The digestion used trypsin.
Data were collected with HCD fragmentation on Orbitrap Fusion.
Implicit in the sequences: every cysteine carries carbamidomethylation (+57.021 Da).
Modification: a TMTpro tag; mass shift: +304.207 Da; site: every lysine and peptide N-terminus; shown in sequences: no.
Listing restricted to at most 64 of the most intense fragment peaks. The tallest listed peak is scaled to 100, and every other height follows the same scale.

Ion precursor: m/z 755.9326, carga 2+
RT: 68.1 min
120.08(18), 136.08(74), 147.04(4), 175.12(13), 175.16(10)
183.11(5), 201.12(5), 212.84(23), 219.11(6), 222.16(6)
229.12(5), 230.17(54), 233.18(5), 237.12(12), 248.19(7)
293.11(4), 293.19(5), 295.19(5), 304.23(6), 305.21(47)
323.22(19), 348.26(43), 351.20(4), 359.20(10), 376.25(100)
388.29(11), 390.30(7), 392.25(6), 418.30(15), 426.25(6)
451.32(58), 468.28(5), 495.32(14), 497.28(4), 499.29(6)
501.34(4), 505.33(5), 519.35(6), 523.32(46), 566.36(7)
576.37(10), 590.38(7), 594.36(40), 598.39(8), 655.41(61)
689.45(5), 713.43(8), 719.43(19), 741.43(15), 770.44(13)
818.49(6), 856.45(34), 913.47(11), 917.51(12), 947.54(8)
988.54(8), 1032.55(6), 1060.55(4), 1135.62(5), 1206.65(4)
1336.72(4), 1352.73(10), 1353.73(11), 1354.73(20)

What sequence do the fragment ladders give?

The precursor ion at m/z 755.9326 carries charge 2+, so its neutral mass is 1509.851 Da.

Reading from the C-terminal end, the y series starts at water plus a proton (19.018):
y1 451.32: +432.30 = K(+304.21)
y2 598.39: +147.07 = F
y3 655.41: +57.02 = G
y4 770.44: +115.03 = D
y5 917.51: +147.07 = F
y6 988.54: +71.03 = A
y7 1135.62: +147.08 = F
Gap between the last y ion and the whole peptide (MH+): 375.24 = A with the terminal +304.21

b series, reading in from the N-terminus, initial value a proton (1.007):
b1 376.25: +375.24 = A with the terminal +304.21
b2 523.32: +147.07 = F
b3 594.36: +71.04 = A
b4 741.43: +147.07 = F
b5 856.45: +115.02 = D
b6 913.47: +57.02 = G
b7 1060.55: +147.08 = F
Step from the last b ion to MH+ less water: 432.30 = K(+304.21)

The matched peptide is AFAFDGFK, calculated mass 1509.848 Da.

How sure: 0.99
Interpreted peaks:
mz,ion
120.08,imm. F
219.11,int(FA)
305.21,cleaved tag
348.26,a1
376.25,b1
451.32,y1
495.32,a2
523.32,b2
566.36,a3
594.36,b3
598.39,y2
655.41,y3
713.43,a4
741.43,b4
770.44,y4
856.45,b5
913.47,b6
917.51,y5
988.54,y6
1032.55,a7
1060.55,b7
1135.62,y7